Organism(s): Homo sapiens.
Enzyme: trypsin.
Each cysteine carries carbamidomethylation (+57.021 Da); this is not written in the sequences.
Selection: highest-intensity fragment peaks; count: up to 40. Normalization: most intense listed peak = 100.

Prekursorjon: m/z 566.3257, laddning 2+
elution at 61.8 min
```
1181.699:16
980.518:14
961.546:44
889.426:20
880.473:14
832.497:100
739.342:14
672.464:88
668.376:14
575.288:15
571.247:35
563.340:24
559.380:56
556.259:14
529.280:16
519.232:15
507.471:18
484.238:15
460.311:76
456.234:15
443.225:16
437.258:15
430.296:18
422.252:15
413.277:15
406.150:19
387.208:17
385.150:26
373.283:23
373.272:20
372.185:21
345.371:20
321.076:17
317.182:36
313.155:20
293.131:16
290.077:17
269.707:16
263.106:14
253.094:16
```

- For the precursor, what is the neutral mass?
  Take the m/z, subtract 1.00728, multiply what remains by 2, and you get 1130.637 Da.

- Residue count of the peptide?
  The peptide has 10 residues.

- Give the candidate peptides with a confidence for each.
  GLECLVSILK
Confidence: secure, 99%
Lower-ranked matches: none found

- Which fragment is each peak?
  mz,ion
373.283,y3
460.311,y4
559.380,y5
672.464,y6
832.497,y7
961.546,y8
413.277,int(LVSI)